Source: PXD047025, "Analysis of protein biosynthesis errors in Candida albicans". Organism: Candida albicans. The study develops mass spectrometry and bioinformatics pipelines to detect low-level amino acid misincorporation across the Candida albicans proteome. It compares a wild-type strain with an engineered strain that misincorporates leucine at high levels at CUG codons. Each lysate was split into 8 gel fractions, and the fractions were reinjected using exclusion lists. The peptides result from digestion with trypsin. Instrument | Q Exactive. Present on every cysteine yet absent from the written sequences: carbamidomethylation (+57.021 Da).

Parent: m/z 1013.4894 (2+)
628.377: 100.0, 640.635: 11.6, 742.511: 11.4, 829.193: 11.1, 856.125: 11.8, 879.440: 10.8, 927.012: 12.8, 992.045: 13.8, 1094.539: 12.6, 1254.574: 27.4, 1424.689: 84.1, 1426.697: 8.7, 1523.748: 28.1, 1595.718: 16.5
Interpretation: GAGAM(ox)VVGICSTYDPEKVR, 0.90
Molecular formula: C85H140N24O29S2
Explained intensity: 70%
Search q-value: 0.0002
Observed mass: 2024.964 Da
Peaks accounted for:
628.377  y5
1094.539  y9
1254.574  y10
1424.689  y12
1523.748  y13